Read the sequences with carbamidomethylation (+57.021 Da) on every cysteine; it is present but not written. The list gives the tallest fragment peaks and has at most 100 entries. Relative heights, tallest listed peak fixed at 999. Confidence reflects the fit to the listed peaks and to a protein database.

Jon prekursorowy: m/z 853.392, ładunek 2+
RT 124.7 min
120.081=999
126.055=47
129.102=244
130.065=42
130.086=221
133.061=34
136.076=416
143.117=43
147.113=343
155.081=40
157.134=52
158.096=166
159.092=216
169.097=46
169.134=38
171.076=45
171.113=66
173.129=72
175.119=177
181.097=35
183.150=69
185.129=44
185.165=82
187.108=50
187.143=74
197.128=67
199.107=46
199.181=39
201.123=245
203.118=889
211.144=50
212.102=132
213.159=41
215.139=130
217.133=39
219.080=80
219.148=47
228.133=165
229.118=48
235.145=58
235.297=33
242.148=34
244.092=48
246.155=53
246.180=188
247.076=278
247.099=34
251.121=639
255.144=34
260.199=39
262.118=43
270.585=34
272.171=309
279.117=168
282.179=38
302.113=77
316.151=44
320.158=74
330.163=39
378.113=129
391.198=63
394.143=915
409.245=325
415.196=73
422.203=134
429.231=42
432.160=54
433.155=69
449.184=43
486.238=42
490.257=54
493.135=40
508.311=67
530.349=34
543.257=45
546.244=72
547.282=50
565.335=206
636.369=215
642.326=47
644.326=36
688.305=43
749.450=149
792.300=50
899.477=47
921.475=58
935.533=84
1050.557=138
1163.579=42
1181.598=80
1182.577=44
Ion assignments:
  120.081 F immonium
  129.102 y1-H2O+
  130.086 y1-NH3+
  136.076 Y immonium
  147.113 y1+
  157.134 LA-CO internal
  159.092 W immonium
  185.129 LA internal
  219.080 MD-CO internal
  228.133 AGV internal
  242.148 LAG internal
  246.180 y2+
  247.076 MD internal
  251.121 a2+
  279.117 b2+
  302.113 DW internal
  320.158 GVY internal
  378.113 MDM internal
  391.198 AGVY internal
  394.143 b3+
  409.245 y3+
  415.196 DWL internal
  433.155 MDW internal
  508.311 y4+
  565.335 y5+
  636.369 y6+
  749.450 y7+
  935.533 y8+
  1050.557 y9+
  1163.579 y10-H2O+
  1181.598 y10+
What it could be: {"FMDMMDWLAGVYVK": "99%"}
Modified residues: none | Formula: C79H116N16O20S3 | Bonds covered: 12 of 13 | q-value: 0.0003 | Neutral mass: 1704.769 Da | Order not fixed by the main ion series: F1-M2

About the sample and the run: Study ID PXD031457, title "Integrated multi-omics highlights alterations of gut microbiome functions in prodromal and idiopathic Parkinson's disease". Sample conditions: organism: human gut metagenome; material: feces. Proteins were subjected to digestion with trypsin. Tandem mass spectra were obtained on Q Exactive HF.